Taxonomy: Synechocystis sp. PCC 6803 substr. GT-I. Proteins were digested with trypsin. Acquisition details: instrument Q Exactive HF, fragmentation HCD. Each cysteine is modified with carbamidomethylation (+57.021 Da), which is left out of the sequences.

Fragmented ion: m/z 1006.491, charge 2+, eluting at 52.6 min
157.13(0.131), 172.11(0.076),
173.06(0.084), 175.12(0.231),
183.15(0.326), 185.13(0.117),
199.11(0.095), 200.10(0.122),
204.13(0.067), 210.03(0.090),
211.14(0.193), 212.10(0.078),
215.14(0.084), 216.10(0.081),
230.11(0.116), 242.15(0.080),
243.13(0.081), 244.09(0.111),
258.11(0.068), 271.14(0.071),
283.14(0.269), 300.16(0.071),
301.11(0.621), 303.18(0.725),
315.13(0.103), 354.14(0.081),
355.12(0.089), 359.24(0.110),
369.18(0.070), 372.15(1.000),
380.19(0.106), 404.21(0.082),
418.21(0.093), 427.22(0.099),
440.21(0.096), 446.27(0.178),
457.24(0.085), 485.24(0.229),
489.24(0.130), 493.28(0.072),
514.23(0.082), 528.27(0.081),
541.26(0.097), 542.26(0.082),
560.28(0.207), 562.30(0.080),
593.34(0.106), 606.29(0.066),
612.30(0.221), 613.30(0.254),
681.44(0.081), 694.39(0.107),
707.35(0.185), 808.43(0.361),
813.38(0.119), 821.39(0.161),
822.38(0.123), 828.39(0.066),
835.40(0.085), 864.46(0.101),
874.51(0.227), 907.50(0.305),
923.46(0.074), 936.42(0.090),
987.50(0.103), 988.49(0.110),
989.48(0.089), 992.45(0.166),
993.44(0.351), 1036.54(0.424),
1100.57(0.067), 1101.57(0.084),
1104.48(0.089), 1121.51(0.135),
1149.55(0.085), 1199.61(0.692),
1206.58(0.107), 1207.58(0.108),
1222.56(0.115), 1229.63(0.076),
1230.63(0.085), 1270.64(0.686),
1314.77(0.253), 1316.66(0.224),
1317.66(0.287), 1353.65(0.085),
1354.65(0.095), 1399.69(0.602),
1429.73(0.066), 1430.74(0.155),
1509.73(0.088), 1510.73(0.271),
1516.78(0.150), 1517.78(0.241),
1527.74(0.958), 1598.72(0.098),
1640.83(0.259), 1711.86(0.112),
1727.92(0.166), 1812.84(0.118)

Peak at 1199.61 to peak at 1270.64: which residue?
The match is alanine (A): gap 71.03, residue mass 71.04.

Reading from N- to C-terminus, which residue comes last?
R = arginine.

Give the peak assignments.
175.12,y1 +R
359.24,y3 +AL
446.27,y4 +S
593.34,y5 +F
694.39,y6 +T
808.43,y7 +N
907.50,y8 +V
1036.54,y9 +E
1199.61,y10 +Y
1270.64,y11 +A
1399.69,y12 +E
1527.74,y13 +Q
1640.83,y14 +I
1711.86,y15 +A
173.06,b2 +DG
301.11,b3 +Q
372.15,b4 +A
485.24,b5 +I
613.30,b6 +Q
813.38,b8 +EA
1509.73,y13-H2O
1510.73,y13-NH3
354.14,b4-H2O
355.12,b4-NH3
457.24,a5
157.13,int. AI-CO
172.11,int. QA-CO
185.13,int. AI
200.10,int. QA
216.10,int. NT
230.11,int. QE-CO
242.15,int. IQ
258.11,int. QE

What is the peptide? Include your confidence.
#1 DGQAIQEAYEVNTFSALR [0.99]
Apparently also in the isolation window: TPTLDEFGSNLTQMAAEGK, charge 2, m/z 1005.48; its peaks: b2 199.11, y2 204.13, b3 300.16, y4 404.21, b5 528.27, y6 606.29, y8 835.40, y11 1149.55, y12 1206.58, y13 1353.65